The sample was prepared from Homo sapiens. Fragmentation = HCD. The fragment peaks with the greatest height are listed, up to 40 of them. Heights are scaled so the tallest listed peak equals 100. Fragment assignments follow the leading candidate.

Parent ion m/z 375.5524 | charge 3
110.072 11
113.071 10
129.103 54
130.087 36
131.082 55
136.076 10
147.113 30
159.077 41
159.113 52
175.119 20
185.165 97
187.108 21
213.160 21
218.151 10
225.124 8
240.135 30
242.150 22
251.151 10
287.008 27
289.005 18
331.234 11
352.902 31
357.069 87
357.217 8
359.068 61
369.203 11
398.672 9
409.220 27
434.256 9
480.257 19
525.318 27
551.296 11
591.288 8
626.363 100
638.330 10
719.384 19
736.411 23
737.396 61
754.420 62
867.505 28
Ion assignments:
110.07 → H immonium
129.10 → y1-18
130.09 → y1-17
131.08 → a2
147.11 → y1
159.08 → b2
159.11 → internal-SV-28
185.17 → internal-VI-28
187.11 → internal-SV
213.16 → internal-VI
218.15 → y2
240.14 → b3-18
242.15 → internal-IQ
251.15 → internal-HL
331.23 → y3
369.20 → y7-17^2+
409.22 → internal-TGHL
434.26 → y8^2+
525.32 → y5
626.36 → y6
736.41 → y7-18
737.40 → y7-17
754.42 → y7
867.51 → y8
Hits:
  ASVIQTGHLAK 99%
PTMs: none
Precursor error: +0.4 ppm
From protein: Leucine-rich repeat-containing protein 31 (LRRC31, Q6UY01)
Residues: 443-453
Measured neutral mass: 1123.635 Da
Order taken from the database: A1-S2, G7-H8